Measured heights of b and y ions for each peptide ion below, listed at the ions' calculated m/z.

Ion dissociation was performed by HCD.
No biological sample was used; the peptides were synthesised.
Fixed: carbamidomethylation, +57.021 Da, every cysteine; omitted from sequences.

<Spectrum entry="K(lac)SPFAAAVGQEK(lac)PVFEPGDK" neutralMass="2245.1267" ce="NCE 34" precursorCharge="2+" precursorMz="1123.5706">
<mzs>147.1128 262.1397 288.1554 319.1612 385.2082 416.2140 532.2766 545.2566 603.3137 674.3508 692.3250 745.3879 888.4462 1088.5623 1217.6049 1402.6849 1501.7533 1572.7904</mzs>
<intensities>9 11 17 8 6 100 3 14 4 5 21 6 56 12 6 16 6 9</intensities>
<annotation>"y1" "y2" "b2" "y3" "b3" "y4" "b4" "y5" "b5" "b6" "y6" "b7" "y8" "y9" "y10" "y12" "y13" "y14"</annotation>
</Spectrum>

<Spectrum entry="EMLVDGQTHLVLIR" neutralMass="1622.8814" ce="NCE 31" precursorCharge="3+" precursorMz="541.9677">
<mzs>175.1190 261.0904 288.2030 374.1744 375.7529 401.2871 426.2767 473.2428 500.3555 518.8167 576.3302 613.4396 625.8644 682.4064 750.4985 851.5461 1036.6262 1151.6531</mzs>
<intensities>28 25 7 4 11 20 14 3 20 57 100 25 47 31 29 22 4 9</intensities>
<annotation>"y1" "b2" "y2" "b3" "y6++" "y3" "y7++" "b4" "y4" "y9++" "y10++" "y5" "y11++" "y12++" "y6" "y7" "y9" "y10"</annotation>
</Spectrum>

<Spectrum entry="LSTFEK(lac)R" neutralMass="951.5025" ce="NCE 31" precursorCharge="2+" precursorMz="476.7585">
<mzs>175.1190 201.1234 302.1711 326.1767 375.2350 376.7005 389.7027 420.2165 504.2776 578.2820 651.3461 752.3937 778.3981 839.4258</mzs>
<intensities>24 48 4 20 36 8 1 1 78 2 80 100 1 87</intensities>
<annotation>"y1" "b2" "b3" "y4++" "y2" "y5++" "b6++" "y6++" "y3" "b5" "y4" "y5" "b6" "y6"</annotation>
</Spectrum>

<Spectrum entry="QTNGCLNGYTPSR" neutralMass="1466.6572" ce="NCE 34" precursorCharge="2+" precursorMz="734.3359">
<mzs>175.1190 230.1135 262.1510 359.2037 401.1779 460.2514 561.2086 623.3148 680.3362 788.3356 794.3792 907.4632 1067.4939 1124.5153 1238.5582 1339.6060</mzs>
<intensities>28 14 6 81 34 50 2 16 70 1 100 65 20 49 67 10</intensities>
<annotation>"y1" "b2" "y2" "y3" "b4" "y4" "b5" "y5" "y6" "b7" "y7" "y8" "y9" "y10" "y11" "y12"</annotation>
</Spectrum>

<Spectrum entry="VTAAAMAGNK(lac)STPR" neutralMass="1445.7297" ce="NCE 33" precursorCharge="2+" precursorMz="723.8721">
<mzs>175.1190 201.1234 272.1605 272.1717 343.1976 373.2194 414.2347 460.2514 545.2752 616.3123 660.3675 774.4105 831.4319 902.4690 1033.5095 1104.5466 1175.5725 1175.5837 1246.6208 1347.6686</mzs>
<intensities>17 15 8 28 14 9 12 12 7 4 9 13 94 100 84 64 30 30 22 3</intensities>
<annotation>"y1" "b2" "b3" "y2" "b4" "y3" "b5" "y4" "b6" "b7" "y5" "y6" "y7" "y8" "y9" "y10" "b12" "y11" "y12" "y13"</annotation>
</Spectrum>